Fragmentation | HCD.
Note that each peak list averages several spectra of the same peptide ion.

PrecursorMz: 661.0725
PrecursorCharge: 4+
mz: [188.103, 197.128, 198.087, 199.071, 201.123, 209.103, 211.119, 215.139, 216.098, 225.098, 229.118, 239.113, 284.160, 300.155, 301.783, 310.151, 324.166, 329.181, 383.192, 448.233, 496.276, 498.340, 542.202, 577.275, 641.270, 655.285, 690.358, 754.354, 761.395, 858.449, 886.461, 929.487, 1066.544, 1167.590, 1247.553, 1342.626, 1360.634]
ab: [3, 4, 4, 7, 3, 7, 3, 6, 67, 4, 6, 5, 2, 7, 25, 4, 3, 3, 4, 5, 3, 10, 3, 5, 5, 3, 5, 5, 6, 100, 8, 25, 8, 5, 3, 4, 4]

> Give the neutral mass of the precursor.
2640.261 Da. Working: subtract the proton mass 1.00728 from the m/z, then multiply by 4.

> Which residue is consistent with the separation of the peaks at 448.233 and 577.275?
The spacing comes out at 129.042. That corresponds to glutamate (E), residue mass 129.043.

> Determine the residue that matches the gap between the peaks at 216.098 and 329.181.
The distance between the peaks is 113.083, which fits the residue mass of leucine or isoleucine (L/I), 113.084.

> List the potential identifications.
* SQIDAMSHVMFGGITHAPAIELC[Carbamidomethyl]R (confidence 99%)

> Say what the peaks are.
a2 (188.103), int(IT-H2O) (197.128), b2-H2O (198.087), b2-NH3 (199.071), int(ID-CO) (201.123), int(HA) (209.103), int(TH-CO) (211.119), int(IT) (215.139), b2 (216.098), int(SH) (225.098), int(ID) (229.118), int(TH) (239.113), int(IDA) (300.155), int(THA) (310.151), int(SHV) (324.166), b3 (329.181), y3 (448.233), y4 (577.275), y5 (690.358), y6 (761.395), y7 (858.449), y8 (929.487), y9 (1066.544), y10 (1167.590), b11 (1247.553)

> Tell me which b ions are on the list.
b2, b3 and b11.

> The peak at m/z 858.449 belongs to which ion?
What appears at m/z 858.449 is y7, namely the last 7 residues (PAIELCR), charge 1+.

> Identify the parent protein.
Adenosylmethionine-8-amino-7-oxononanoate aminotransferase (bioA, P12995), residues 70 to 93.